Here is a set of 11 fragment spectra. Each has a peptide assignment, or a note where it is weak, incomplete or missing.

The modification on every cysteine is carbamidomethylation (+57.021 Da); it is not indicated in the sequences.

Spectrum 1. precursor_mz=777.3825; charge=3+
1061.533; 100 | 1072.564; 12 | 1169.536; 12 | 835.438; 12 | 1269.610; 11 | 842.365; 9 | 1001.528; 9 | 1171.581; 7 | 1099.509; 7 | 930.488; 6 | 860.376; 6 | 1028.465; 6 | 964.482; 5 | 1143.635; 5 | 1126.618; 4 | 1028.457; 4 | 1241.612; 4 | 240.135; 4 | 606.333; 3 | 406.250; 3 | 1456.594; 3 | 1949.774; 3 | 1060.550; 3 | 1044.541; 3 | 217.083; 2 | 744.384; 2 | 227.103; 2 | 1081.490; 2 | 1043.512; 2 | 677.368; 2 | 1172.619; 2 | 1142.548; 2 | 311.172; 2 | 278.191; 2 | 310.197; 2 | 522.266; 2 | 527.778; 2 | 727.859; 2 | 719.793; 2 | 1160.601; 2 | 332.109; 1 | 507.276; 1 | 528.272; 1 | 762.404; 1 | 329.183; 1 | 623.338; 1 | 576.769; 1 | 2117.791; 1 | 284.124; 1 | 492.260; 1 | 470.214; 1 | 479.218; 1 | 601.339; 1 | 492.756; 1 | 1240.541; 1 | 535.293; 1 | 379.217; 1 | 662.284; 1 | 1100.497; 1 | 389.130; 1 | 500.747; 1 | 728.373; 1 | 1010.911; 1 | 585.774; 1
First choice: R(+6)FS(ph)QGPTPAAAVPEGTAAEGAPR(+6) (confidence 98%)
Modified residues: a heavy SILAC label on R1, phosphorylation on S3 and a heavy SILAC label on R23
Chemical formula: C84[13C]12H153N30O35P
Calculated mass: 2329.1255 Da
Cleavages seen: 14 of 22
Identified fragments: 1061.533 y11; 1072.564 b11-H3PO4; 835.438 y9; 1269.610 b12; 842.365 b7-H2O; 1001.528 b10-H3PO4; 1099.509 b10; 930.488 b9-H3PO4; 860.376 b7; 1028.465 b9; 964.482 y10; 1241.612 a12; 240.135 internal-PAA; 606.333 y6; 406.250 y4; 227.103 internal-PE; 1081.490 b10-H2O; 677.368 y7; 311.172 internal-PAAA; 278.191 y2; 310.197 b2; 522.266 y11-H2O 2+; 1160.601 y12; 507.276 b4-H3PO4; 762.404 b7-H3PO4; 576.769 b11-H2O 2+; 284.124 internal-PEG; 470.214 b8-H2O 2+; 479.218 b8 2+; 535.293 y5; 379.217 b3-H3PO4; 585.774 b11 2+

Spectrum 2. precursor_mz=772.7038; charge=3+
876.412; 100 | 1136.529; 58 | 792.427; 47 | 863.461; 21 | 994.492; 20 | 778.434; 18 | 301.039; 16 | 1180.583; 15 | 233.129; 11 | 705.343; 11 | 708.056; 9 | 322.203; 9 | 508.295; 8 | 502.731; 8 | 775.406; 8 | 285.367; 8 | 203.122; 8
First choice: R(+6)YT(ph)VVGNPYWMAPEMLNGK(+4) (confidence 85%) or anything else (confidence 15%)
Modified residues: a heavy SILAC label on R1, phosphorylation on T3 and a SILAC label on K19
Chemical formula: C95[13C]6H149[2H]4N26O30PS2
Calculated mass: 2315.0877 Da
Cleavages seen: 7 of 18
Identified fragments: 876.412 b7; 1136.529 b9; 792.427 y7; 863.461 y8; 994.492 y9; 778.434 b7-H3PO4; 1180.583 y10; 705.343 b5; 322.203 y3; 508.295 b4-H3PO4; 775.406 y7-NH3

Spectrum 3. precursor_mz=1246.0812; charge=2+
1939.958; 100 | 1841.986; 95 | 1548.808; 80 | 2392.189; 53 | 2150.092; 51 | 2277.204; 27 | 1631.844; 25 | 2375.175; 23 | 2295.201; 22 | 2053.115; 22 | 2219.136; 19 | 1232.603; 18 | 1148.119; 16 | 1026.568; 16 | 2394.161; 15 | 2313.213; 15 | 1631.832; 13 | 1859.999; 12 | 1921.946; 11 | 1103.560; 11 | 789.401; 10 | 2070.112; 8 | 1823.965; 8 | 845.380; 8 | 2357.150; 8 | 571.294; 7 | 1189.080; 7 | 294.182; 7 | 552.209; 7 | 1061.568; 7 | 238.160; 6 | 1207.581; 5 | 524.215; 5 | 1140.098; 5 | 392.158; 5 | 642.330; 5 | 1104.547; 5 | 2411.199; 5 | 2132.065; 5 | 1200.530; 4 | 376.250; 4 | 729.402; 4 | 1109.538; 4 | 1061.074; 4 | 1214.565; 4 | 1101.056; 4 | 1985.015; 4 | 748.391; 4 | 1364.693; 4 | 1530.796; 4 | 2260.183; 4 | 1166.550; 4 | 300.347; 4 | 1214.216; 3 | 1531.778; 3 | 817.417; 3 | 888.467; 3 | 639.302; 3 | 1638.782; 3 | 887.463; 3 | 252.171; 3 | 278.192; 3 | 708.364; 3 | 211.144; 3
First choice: S(ph)SSPIPLT(ph)PSK(+4)EGSAVFAGFEGR(+6) (confidence 75%) or SSS(ph)PIPLT(ph)PSK(+4)EGSAVFAGFEGR(+6) (confidence 25%)
The fragments leave the site open.
Identified fragments under the best match: 1939.958 y18; 1841.986 y18-H3PO4; 1548.808 y15; 2150.092 y20; 1631.844 y16-H3PO4; 2219.136 y21-H2O; 1232.603 y12; 1026.568 y20-H3PO4 2+; 1921.946 y18-H2O; 1103.560 y11; 789.401 y7; 845.380 b8-H3PO4; 571.294 y5; 552.209 b5; 238.160 y2; 524.215 a5; 392.158 internal-PLT(ph); 642.330 y6; 1530.796 y15-H2O; 1531.778 y15-NH3; 888.467 y8; 708.364 internal-PLT(ph)PSK(+4); 211.144 internal-PI

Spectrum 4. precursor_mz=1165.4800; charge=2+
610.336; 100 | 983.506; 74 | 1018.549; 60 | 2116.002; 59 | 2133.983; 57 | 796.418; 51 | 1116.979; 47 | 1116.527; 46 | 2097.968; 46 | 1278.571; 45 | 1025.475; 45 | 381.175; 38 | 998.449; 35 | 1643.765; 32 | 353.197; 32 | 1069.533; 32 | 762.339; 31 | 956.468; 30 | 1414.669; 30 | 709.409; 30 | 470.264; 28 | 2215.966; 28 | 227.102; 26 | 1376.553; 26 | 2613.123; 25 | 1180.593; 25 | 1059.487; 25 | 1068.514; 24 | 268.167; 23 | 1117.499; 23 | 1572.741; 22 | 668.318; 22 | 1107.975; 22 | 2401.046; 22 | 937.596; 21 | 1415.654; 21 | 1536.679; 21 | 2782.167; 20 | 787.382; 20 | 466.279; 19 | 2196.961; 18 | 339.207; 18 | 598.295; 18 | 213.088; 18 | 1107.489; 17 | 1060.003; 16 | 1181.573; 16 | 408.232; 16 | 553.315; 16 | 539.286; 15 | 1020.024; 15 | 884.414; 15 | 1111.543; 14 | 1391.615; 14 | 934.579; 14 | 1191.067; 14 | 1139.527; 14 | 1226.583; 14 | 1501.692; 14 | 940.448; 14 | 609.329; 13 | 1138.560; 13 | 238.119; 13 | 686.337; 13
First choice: GPLNSES(ph)SNQS(ph)LCSVGSLSDK(+4) (confidence 45%) or GPLNSESS(ph)NQS(ph)LCSVGSLSDK(+4) (confidence 25%) or GPLNS(ph)ESSNQS(ph)LCSVGSLSDK(+4) (confidence 15%) or anything else (confidence 15%)
The fragments leave the site open.
Identified fragments under the best match: 610.336 y6; 353.197 y3; 956.468 y9; 709.409 y7; 268.167 b3; 466.279 y4; 553.315 y5

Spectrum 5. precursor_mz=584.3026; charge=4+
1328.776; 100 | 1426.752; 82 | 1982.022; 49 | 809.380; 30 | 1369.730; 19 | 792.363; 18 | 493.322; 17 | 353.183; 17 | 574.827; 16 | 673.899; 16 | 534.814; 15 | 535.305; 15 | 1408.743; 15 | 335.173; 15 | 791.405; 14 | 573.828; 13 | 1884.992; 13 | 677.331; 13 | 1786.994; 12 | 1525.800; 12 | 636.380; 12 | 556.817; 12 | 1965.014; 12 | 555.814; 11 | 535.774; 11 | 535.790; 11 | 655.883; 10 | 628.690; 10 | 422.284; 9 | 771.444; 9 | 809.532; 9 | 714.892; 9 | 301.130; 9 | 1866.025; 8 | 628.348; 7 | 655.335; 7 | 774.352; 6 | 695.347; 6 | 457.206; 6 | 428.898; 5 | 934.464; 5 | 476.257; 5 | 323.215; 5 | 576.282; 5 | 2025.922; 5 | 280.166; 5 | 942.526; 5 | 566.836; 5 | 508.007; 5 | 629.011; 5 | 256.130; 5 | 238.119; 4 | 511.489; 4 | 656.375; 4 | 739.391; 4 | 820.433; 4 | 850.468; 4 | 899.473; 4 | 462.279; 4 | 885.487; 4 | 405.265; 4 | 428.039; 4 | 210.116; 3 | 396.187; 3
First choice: PGPTPSGTNVGSSGR(+6)S(ph)PSK(+4)AVAAR(+6) (confidence 55%) or PGPTPSGTNVGSS(ph)GR(+6)SPSK(+4)AVAAR(+6) (confidence 15%) or PGPTPSGTNVGS(ph)SGR(+6)SPSK(+4)AVAAR(+6) (confidence 15%)
The fragments leave the site open.
Identified fragments under the best match: 1328.776 y14-H3PO4; 1426.752 y14; 1982.022 y20; 809.380 b9; 1369.730 y13; 792.363 b9-NH3; 493.322 y5; 353.183 b4; 1408.743 y14-H2O; 335.173 b4-H2O; 1884.992 y19; 677.331 b8-H2O; 1786.994 y19-H3PO4; 1525.800 y15; 636.380 y13-H3PO4 2+; 1965.014 y20-NH3; 422.284 y4; 771.444 y16-H3PO4 2+; 809.532 y8; 695.347 b8; 457.206 internal-PSGTN; 934.464 y19-NH3 2+; 476.257 y14 3+; 323.215 y3; 576.282 b7-H2O; 942.526 y20-H3PO4 2+; 256.130 internal-GPT; 238.119 internal-GPT-H2O; 820.433 y16 2+; 850.468 y18-H3PO4 2+; 899.473 y18 2+; 405.265 y8 2+

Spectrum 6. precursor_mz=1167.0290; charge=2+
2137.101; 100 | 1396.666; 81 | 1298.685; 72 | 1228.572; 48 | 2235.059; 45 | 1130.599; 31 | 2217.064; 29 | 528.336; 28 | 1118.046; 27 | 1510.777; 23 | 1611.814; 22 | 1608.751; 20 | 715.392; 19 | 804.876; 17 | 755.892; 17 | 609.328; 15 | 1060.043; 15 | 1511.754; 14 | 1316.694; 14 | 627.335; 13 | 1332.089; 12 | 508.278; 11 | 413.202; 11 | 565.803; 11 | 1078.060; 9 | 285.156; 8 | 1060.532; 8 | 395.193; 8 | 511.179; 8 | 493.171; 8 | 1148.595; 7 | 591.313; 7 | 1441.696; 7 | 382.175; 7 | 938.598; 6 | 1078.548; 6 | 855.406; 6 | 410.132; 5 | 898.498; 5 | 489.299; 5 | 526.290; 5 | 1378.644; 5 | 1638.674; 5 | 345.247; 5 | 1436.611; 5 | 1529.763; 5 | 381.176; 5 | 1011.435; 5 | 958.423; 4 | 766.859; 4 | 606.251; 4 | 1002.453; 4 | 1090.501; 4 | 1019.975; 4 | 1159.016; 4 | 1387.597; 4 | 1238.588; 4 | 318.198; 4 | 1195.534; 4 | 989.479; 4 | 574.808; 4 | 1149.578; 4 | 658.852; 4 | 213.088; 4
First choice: S(ph)ELTLTPDPAPPMAHS(ph)PLHR(+6) (confidence 85%) or SELT(ph)LTPDPAPPMAHS(ph)PLHR(+6) (confidence 5%)
The fragments leave the site open.
Modified residues: phosphorylation on S1, phosphorylation on S16 and a heavy SILAC label on R20
Chemical formula: C89[13C]6H153N27O35P2S
Calculated mass: 2332.0420 Da
Cleavages seen: 8 of 19
Identified fragments under the best match: 1396.666 y12; 1298.685 y12-H3PO4; 1228.572 y10; 1130.599 y10-H3PO4; 528.336 y4; 1118.046 precursor-H3PO4 2+; 1510.777 y14-H3PO4; 1611.814 y15-H3PO4; 1608.751 y14; 804.876 y14 2+; 755.892 y14-H3PO4 2+; 627.335 b6-H3PO4; 413.202 b4-H3PO4; 565.803 y10-H3PO4 2+; 511.179 b4; 493.171 b4-H2O; 855.406 y15 2+; 410.132 b3; 526.290 b5-H3PO4; 1378.644 y12-H2O; 381.176 internal-PDPA; 606.251 b5-H2O; 318.198 y2; 213.088 internal-PD

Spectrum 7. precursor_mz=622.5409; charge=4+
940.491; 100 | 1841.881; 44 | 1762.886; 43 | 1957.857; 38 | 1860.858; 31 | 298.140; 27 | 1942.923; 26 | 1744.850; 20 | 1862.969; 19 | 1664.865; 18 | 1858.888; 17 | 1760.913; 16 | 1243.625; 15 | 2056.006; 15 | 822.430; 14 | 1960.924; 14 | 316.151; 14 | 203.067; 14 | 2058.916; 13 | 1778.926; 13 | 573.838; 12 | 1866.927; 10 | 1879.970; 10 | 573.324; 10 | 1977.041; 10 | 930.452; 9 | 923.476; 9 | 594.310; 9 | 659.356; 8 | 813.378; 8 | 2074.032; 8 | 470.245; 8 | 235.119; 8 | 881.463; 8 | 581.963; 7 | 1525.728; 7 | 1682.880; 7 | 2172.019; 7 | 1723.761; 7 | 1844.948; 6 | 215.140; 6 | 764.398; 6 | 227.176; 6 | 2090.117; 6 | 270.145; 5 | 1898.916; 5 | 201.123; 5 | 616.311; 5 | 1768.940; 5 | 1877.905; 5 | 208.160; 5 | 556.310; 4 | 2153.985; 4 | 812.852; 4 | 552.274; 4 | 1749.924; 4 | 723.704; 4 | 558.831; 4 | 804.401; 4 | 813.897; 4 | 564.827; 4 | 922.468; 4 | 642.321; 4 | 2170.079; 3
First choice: DSLITPHVS(ph)R(+6)SST(ph)PR(+6)ESPCGK(+4) (confidence 25%) or DSLITPHVSR(+6)S(ph)ST(ph)PR(+6)ESPCGK(+4) (confidence 25%) or DSLITPHVSR(+6)SS(ph)T(ph)PR(+6)ESPCGK(+4) (confidence 15%) or DSLITPHVS(ph)R(+6)S(ph)STPR(+6)ESPCGK(+4) (confidence 5%) or anything else (confidence 30%)
The fragments leave the site open.
Identified fragments under the best match: 940.491 y8; 1957.857 y16; 298.140 b3-H2O; 1960.924 y17-H3PO4; 316.151 b3; 203.067 b2; 2058.916 y17; 930.452 y16-H3PO4 2+; 923.476 y8-NH3; 2074.032 y18-H3PO4; 2172.019 y18; 1723.761 y14; 764.398 b7; 208.160 y2; 2153.985 y18-H2O; 812.852 y13 2+; 552.274 y5; 922.468 y8-H2O

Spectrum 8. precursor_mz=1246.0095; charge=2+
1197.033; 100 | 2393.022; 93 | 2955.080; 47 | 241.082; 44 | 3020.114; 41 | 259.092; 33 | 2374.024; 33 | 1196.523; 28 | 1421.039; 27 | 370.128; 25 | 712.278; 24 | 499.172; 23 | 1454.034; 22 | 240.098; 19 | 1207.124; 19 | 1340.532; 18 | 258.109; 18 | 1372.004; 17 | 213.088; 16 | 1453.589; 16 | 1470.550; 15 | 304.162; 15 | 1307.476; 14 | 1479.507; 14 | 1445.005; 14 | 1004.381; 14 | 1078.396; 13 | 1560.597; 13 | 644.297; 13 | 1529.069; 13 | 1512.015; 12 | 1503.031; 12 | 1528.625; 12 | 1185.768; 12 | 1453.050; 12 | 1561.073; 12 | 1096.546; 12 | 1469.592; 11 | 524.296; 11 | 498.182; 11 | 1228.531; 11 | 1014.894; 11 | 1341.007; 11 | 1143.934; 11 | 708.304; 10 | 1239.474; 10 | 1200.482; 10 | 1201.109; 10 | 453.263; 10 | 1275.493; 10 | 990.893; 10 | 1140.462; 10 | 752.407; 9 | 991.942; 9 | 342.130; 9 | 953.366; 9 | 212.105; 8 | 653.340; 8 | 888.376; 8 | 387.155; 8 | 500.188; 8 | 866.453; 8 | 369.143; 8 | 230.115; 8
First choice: S(ph)K(+4)FDSDEEEEDTENVEAASSGK(+4) (confidence 85%) or anything else (confidence 15%)
Modified residues: phosphorylation on S1, a SILAC label on K2 and a SILAC label on K22
Chemical formula: C96H140[2H]8N25O50P
Calculated mass: 2490.0047 Da
Cleavages seen: 6 of 21
Identified fragments: 1197.033 precursor-H3PO4 2+; 1479.507 b12-NH3; 1096.546 y11; 524.296 y6; 453.263 y5; 752.407 y8; 653.340 y7; 866.453 y9

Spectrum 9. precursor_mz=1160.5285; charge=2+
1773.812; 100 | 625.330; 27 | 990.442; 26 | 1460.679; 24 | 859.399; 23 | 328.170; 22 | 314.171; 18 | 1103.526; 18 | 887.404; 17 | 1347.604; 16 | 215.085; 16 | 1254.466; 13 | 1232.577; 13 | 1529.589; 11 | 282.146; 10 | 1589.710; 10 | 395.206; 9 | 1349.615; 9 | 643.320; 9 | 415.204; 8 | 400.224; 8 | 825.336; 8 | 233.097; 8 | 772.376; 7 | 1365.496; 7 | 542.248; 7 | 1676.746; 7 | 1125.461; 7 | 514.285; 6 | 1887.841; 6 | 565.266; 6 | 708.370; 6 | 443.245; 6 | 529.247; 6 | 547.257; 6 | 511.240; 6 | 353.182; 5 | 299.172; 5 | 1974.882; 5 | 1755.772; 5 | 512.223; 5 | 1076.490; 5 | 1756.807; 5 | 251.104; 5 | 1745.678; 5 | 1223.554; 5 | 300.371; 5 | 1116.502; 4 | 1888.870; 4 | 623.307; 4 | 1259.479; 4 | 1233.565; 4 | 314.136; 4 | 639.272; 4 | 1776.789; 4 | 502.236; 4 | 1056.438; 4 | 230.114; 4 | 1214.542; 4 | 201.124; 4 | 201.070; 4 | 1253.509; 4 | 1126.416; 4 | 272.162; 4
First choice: MTLSNPSELDELMSEEAYEK(+4) (confidence 99%)
Modified residues: a SILAC label on K20
Chemical formula: C97H150[2H]4N22O39S2
Calculated mass: 2319.0436 Da
Cleavages seen: 16 of 19
Identified fragments: 1773.812 y15; 990.442 y8; 1460.679 y12; 859.399 y7; 328.170 b3-H2O; 1103.526 y9; 887.404 y15 2+; 1347.604 y11; 215.085 b2-H2O; 1232.577 y10; 1589.710 y13; 643.320 y5; 415.204 b4-H2O; 233.097 b2; 772.376 y6; 542.248 internal-PSELD; 1676.746 y14; 514.285 y4; 1887.841 y16; 443.245 y3; 529.247 b5-H2O; 547.257 b5; 1974.882 y17; 1755.772 y15-H2O; 1756.807 y15-NH3; 314.136 internal-PSE; 1214.542 y10-H2O; 201.124 internal-LS

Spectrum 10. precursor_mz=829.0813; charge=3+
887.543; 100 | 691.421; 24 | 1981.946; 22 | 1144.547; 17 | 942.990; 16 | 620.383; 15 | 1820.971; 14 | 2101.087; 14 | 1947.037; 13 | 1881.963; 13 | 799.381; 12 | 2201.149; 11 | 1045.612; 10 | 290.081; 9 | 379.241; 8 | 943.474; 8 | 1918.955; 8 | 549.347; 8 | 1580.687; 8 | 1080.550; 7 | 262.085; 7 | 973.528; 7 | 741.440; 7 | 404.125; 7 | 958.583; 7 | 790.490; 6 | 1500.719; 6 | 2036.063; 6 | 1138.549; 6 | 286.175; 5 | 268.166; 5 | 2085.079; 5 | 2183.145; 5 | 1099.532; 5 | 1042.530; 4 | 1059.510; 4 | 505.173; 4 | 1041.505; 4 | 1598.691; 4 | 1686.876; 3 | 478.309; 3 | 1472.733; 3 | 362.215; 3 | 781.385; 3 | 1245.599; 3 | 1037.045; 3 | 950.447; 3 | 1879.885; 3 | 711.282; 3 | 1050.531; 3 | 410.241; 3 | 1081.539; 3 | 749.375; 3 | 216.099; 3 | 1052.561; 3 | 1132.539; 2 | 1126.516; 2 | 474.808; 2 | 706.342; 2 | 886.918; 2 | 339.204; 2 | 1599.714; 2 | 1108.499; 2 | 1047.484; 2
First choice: SVVSS(ph)PR(+6)PPECSASAPVAAAVPTR(+6) (confidence 70%) or SVVS(ph)SPR(+6)PPECSASAPVAAAVPTR(+6) (confidence 20%) or S(ph)VVSSPR(+6)PPECSASAPVAAAVPTR(+6) (confidence 5%)
The fragments leave the site open.
Identified fragments under the best match: 887.543 y9; 691.421 y7; 1144.547 b23-NH3 2+; 620.383 y6; 799.381 b7; 2201.149 y22-H3PO4; 1045.612 y11; 290.081 internal-EC; 379.241 y3; 549.347 y5; 1580.687 b15-H2O; 262.085 internal-EC-CO; 973.528 y19 2+; 958.583 y10; 790.490 y8; 1500.719 b15-H3PO4; 286.175 b3; 268.166 b3-H2O; 1598.691 b15; 1686.876 y17; 478.309 y4; 362.215 y3-NH3; 410.241 internal-PVAAA; 339.204 internal-APVA

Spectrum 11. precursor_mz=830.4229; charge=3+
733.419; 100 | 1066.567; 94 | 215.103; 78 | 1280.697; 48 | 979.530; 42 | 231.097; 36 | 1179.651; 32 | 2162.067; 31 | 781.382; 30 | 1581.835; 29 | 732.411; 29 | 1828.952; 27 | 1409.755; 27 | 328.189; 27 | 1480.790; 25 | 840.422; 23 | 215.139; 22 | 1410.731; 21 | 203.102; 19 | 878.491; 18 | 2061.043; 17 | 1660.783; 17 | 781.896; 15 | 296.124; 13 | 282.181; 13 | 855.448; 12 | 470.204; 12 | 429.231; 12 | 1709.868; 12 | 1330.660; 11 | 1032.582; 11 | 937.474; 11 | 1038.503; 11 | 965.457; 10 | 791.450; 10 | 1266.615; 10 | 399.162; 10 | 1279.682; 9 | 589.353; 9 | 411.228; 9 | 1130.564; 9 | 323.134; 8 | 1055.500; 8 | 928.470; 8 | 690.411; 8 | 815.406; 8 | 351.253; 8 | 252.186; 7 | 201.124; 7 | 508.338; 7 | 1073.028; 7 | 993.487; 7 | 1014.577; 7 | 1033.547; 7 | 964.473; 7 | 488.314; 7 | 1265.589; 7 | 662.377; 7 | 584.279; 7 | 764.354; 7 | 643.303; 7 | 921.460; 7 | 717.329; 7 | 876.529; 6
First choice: DVLTSTYGATAETLSTSTTTHVTK(+4) (confidence 99%)
Modified residues: a SILAC label on K24
Chemical formula: C105H169[2H]4N27O42
Calculated mass: 2488.2482 Da
Cleavages seen: 18 of 23
Identified fragments: 1066.567 y10; 215.103 b2; 1280.697 y12; 979.530 y9; 231.097 internal-ET; 1179.651 y11; 2162.067 y21; 1581.835 y15; 1409.755 y13; 328.189 b3; 1480.790 y14; 215.139 internal-LT; 203.102 internal-TT; 878.491 y8; 2061.043 y20; 855.448 y17 2+; 429.231 b4; 1709.868 y17; 791.450 y7; 589.353 y5; 411.228 b4-H2O; 928.470 y18-NH3 2+; 690.411 y6; 351.253 y3; 252.186 y2; 201.124 internal-LS; 1073.028 y21-NH3 2+; 488.314 y4

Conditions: organism=Homo sapiens. The proteins underwent trypsin digestion. MS used: Q Exactive HF-X. The software merged each recognised isotope cluster into one peak at charge 1.